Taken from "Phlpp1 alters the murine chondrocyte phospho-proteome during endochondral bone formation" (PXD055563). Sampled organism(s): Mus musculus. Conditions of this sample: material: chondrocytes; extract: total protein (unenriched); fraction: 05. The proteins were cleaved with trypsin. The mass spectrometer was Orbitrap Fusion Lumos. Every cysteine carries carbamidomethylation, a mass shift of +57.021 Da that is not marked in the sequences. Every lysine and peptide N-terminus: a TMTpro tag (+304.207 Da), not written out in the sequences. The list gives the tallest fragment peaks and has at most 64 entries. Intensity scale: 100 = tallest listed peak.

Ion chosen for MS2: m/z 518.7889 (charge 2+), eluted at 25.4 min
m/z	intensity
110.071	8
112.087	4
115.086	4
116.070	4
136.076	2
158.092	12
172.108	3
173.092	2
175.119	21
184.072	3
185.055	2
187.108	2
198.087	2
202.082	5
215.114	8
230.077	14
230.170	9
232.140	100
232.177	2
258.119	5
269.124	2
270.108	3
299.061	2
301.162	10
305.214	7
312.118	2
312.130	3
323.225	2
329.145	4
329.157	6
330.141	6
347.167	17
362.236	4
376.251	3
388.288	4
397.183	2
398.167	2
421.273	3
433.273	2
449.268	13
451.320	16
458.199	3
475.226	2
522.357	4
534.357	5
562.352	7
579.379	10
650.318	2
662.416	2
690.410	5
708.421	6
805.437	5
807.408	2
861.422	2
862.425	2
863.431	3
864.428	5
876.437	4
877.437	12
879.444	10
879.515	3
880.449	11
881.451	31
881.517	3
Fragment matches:
m/z 232.14: y2
m/z 175.12: y1
m/z 347.17: y3
m/z 449.27: b2
m/z 158.09: y1-NH3
m/z 215.11: y2-NH3
m/z 562.35: b3
m/z 305.21: cleaved tag
m/z 329.16: y3-H2O
m/z 330.14: y3-NH3
m/z 690.41: b4
m/z 805.44: b5
m/z 534.36: a3
m/z 112.09: R-NH3 immonium
m/z 362.24: b1
m/z 421.27: a2
m/z 458.20: y4-NH3
m/z 475.23: y4
m/z 662.42: a4
Candidates:
* GSIQN[Deamidated]GR - 0.50
* GSLQN[Deamidated]GR - 0.50